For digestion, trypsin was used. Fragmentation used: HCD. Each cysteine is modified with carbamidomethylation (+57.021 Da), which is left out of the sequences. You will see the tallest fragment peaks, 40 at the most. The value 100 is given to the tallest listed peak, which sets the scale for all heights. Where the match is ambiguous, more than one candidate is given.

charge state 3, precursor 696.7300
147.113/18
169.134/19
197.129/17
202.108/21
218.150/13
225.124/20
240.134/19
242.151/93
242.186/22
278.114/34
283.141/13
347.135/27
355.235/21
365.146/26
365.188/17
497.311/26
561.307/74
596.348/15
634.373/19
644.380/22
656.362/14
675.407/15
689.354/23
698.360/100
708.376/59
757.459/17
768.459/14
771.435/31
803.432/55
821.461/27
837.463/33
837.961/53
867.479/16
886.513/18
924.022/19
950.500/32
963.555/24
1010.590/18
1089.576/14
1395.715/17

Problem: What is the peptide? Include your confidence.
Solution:
#1 IQLKPTSIEKEIFPVM[Oxidation]AK	almost certain

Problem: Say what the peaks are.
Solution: 147.11 [y1 +K], 218.15 [y2 +A], 365.19 [y3 +M[Oxidation]], 561.31 [y5 +PV], 708.38 [y6 +F], 821.46 [y7 +I], 950.50 [y8 +E], 803.43 [y14++], 867.48 [y15++ +K], 924.02 [y16++ +L], 242.15 [b2 +IQ], 355.24 [b3 +L], 768.46 [b7], 1010.59 [b9 +IE], 634.37 [b11++ +KE], 497.31 [y5-CH4SO], 644.38 [y6-CH4SO], 757.46 [y7-CH4SO], 771.44 [y14-CH4SO++], 225.12 [b2-NH3], 169.13 [PV-CO internal], 197.13 [PV internal], 242.19 [LK internal], 656.36 [PTSIEK internal]

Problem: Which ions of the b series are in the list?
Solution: b2, b3, b7, b9 and b11.